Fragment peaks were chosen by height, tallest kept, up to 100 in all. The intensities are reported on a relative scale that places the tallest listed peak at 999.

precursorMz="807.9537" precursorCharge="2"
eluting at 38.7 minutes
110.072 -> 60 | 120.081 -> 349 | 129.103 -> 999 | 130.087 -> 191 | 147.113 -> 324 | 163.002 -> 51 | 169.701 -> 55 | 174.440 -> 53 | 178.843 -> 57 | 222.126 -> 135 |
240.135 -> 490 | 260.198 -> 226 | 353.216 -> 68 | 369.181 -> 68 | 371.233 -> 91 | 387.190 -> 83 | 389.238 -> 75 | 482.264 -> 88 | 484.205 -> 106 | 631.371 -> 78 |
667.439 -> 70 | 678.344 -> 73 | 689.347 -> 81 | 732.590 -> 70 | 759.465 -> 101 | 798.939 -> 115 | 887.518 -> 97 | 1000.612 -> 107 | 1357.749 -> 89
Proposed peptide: EKEDLLQKIEELK (high, 99%)
Precursor error: +3.2 ppm; Cleavages seen: 9 of 12; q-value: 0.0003; Source protein: Toprim domain-containing protein (PF1867, Q8TZW0); Taxon: Pyrococcus furiosus
Interpreted peaks: 147.113: y1 +K, 260.198: y2 +L, 389.238: y3 +E, 631.371: y5 +IE, 759.465: y6 +K, 887.518: y7 +Q, 1000.612: y8 +L, 1357.749: y11 +EDL, 387.190: b3 +EKE, 678.344: b11^2, 129.103: y1-H2O, 130.087: y1-NH3, 371.233: y3-H2O, 240.135: b2-H2O, 369.181: b3-H2O, 484.205: b4-H2O, 798.939: p-H2O^2

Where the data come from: The analysed material came from Pyrococcus furiosus. Enzyme: trypsin. The measurements were made on Q Exactive HF.